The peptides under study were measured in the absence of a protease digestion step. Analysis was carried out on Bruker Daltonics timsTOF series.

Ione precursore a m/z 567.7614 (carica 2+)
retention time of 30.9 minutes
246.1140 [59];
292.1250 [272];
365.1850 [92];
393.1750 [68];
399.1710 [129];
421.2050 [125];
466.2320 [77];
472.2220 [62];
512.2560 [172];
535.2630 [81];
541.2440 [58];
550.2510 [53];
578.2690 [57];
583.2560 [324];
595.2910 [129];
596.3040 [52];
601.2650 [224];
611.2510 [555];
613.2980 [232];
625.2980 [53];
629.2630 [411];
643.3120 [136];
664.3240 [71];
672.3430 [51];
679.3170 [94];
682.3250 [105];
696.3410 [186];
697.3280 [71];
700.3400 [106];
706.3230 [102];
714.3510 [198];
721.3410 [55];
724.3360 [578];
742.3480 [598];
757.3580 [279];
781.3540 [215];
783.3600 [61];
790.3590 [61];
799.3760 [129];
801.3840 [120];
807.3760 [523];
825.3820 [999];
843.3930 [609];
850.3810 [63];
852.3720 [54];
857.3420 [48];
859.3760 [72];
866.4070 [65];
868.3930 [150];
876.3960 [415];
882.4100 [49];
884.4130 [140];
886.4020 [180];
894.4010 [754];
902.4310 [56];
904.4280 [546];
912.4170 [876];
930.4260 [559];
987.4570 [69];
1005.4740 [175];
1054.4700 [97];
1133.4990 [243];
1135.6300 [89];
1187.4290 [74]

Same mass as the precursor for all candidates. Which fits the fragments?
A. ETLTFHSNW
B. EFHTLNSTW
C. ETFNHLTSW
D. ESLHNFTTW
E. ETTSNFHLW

ETFNHLTSW, option C. b and y ions matched to peaks: 4 for A, 5 for B, 10 for C, 2 for D and 3 for E.

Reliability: firm
Assignments: {"y2": 292.1250, "y3": 393.1750, "y5": 643.3120, "y6": 757.3580, "y7": 904.4280, "y8": 1005.4740, "b5": 629.2630, "b6": 742.3480, "b7": 843.3930, "b8": 930.4260, "y8-H2O": 987.4570, "b5-H2O": 611.2510, "b6-H2O": 724.3360, "b7-H2O": 825.3820, "b8-H2O": 912.4170, "a5": 601.2650, "a6": 714.3510, "a8": 902.4310, "int(NHL)": 365.1850, "int(FNH)": 399.1710, "int(NHLT)": 466.2320, "int(FNHL)": 512.2560}